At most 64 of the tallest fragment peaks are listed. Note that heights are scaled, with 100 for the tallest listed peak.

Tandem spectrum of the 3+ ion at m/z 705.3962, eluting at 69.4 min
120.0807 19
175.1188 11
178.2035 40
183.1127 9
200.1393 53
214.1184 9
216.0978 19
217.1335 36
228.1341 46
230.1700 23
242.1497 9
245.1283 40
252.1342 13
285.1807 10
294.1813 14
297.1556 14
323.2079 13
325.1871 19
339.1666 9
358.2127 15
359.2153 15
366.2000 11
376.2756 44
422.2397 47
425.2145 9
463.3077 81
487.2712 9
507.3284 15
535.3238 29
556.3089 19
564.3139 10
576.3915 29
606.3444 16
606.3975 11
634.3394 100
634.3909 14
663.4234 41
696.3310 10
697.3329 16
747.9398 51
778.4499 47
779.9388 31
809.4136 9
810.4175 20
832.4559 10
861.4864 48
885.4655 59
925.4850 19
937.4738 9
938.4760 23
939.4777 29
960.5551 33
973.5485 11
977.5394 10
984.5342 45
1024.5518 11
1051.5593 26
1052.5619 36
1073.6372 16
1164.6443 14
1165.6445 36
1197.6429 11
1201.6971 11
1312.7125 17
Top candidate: NLSQLPPVQIVM(ox)DSLSK(tmt) 99%
Monoisotopic mass: 2113.1656 Da; Error: +0.6 ppm; Backbone bonds with an ion: 10 of 16; Protein match: Hydroxyacid-oxoacid transhydrogenase, mitochondrial (Adhfe1, Q8R0N6); Protein positions: 81-97; Organism: Mus musculus; Observed mass: 2113.167 Da; Order taken from the database: N1-L2, S3-L5, P6-Q9
Ions assigned: 463.3077 y2, 200.1393 a2, 747.9398 y12-CH4SO++, 861.4864 y6-CH4SO, 422.2397 internal PPVQ, 778.4499 y5, 228.1341 b2, 376.2756 y1, 663.4234 y4, 960.5551 y7-CH4SO, 779.9388 y12++, 576.3915 y3, 535.3238 internal PPVQI, 230.1700 cleaved tag, 925.4850 y6, 556.3089 b5, 325.1871 internal PVQ, 1073.6372 y8-CH4SO, 294.1813 internal PPV, 297.1556 b3-H2O, 634.3909 internal PPVQIV, 323.2079 y4-H2O++, 1201.6971 y9-CH4SO, 1024.5518 y7, 977.5394 b9, 832.4559 b8-NH3, 425.2145 b4-H2O

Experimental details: Organism: Mus musculus. Sample details: run type: fraction series; material: liver; genotype: Hlcs floxed; time: 24 h fasted; tmt mix: eGFP-injected control and iCre-injected Hlcs liver knockout; fraction: 7. Proteins were proteolysed with trypsin. Instrument used: Orbitrap Fusion Lumos. Fragmentation used: HCD.